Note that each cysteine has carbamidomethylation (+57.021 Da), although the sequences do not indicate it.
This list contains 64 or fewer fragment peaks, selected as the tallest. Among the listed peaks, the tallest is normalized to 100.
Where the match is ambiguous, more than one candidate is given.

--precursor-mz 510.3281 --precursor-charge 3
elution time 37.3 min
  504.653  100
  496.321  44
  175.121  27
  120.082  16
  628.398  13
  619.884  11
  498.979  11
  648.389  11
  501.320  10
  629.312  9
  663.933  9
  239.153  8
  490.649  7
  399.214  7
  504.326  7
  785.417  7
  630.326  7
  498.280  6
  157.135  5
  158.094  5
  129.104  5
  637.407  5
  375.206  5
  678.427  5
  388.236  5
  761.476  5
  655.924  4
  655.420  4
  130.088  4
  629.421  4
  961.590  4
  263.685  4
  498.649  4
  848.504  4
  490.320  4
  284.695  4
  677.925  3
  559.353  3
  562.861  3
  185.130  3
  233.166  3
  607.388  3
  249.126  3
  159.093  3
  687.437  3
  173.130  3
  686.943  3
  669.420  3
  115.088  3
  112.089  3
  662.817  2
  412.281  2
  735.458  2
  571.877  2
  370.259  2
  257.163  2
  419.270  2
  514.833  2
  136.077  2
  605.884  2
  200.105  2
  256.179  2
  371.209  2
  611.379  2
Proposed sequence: VRRRLSLFLNVR, probability 99%
Formula: C68H121N25O15
Explained intensity: 58%
Protein: Myeloid differentiation primary response protein MyD88 (MYD88, Q99836)
Protein positions: 29-40
Organism: Homo sapiens
Residues whose order the peaks leave open: V1-R2
Explained peaks: y1 at 175.121 | y3 at 388.236 | y4 at 501.320 | y5 at 648.389 | y6 at 761.476 | y7 at 848.504 | y8 at 961.590 | y9++ at 559.353 | y10++ at 637.407 | b2 at 256.179 | b3 at 412.281 | b4++ at 284.695 | b8++ at 514.833 | b10++ at 628.398 | b11++ at 677.925 | y1-NH3 at 158.094 | y2-NH3 at 257.163 | y3-NH3 at 371.209 | b2-NH3 at 239.153 | b9-NH3++ at 562.861 | b10-NH3++ at 619.884 | b11-NH3++ at 669.420 | prec-H2O+++ at 504.326 | prec-NH3+++ at 504.653 | int. FLN at 375.206 | Imm-R-NH3 at 112.089 | Imm-F at 120.082 | b11++ 13C at 678.427

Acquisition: Species sampled: Homo sapiens. The digestion used trypsin. Fragment ions were generated by HCD.